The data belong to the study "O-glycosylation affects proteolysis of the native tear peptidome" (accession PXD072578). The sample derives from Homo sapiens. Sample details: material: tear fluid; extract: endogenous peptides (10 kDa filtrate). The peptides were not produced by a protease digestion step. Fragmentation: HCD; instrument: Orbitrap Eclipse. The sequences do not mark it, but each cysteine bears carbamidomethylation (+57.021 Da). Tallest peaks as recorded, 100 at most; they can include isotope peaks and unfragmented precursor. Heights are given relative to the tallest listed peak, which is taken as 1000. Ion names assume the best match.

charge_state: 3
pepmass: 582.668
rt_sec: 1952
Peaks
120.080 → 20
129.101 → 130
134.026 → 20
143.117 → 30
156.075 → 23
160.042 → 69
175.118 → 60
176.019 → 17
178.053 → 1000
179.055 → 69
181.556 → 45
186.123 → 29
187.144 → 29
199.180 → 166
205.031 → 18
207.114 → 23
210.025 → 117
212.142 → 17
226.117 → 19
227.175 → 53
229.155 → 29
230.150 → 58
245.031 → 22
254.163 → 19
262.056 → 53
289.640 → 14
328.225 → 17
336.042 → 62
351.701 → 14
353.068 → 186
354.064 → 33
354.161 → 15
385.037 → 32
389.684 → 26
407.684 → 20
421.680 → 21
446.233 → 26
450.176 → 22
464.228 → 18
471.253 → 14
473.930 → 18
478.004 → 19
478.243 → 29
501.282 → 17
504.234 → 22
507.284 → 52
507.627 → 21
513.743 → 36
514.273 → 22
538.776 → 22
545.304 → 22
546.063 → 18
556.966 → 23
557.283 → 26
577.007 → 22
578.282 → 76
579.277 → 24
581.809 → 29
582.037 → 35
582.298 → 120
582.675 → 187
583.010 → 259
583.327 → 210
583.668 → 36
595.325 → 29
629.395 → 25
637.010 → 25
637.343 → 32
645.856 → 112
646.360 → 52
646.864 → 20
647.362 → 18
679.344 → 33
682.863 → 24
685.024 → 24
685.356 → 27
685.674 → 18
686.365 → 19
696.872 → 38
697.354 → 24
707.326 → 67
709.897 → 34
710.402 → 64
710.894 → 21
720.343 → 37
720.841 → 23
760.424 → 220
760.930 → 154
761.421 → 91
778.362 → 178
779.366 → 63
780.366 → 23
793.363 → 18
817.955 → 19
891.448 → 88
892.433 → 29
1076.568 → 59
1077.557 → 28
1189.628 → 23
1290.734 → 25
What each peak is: 175.118 y1 +R | 450.176 y3 +CD | 578.282 y4 +K | 289.640 y4++ | 707.326 y5 +E | 354.161 y5++ | 778.362 y6 +A | 389.684 y6++ | 891.448 y7 +I | 446.233 y7++ | 1076.568 y9 +GK | 538.776 y9++ | 1189.628 y10 +L | 595.325 y10++ | 645.856 y11++ +T | 709.897 y12++ +K | 760.424 y13++ +T | 507.284 y13+++ | 227.175 b2 +LI | 328.225 b3 +T | 637.343 y11-NH3++ | 199.180 a2 | 577.007 parent-NH3+++ | 582.675 parent+++ | 583.010 parent+++ M+1 | 646.360 y11++ M+1 | 646.864 y11++ M+2 | 647.362 y11++ M+3 | 760.930 y13++ M+1 | 779.366 y6 M+1 | 780.366 y6 M+2
Candidates, best first:
  LITKTLGKIAEKCDR: very strong
Modifications: only the fixed ones
Formula: C75H136N22O23S
Calculated monoisotopic mass: 1744.9869 Da
Protein: Secretoglobin family 1D member 1 (SCGB1D1, O95968)
Protein positions: 76-90
Measured neutral mass: 1744.982 Da
Order taken from the database: G7-K8, C13-D14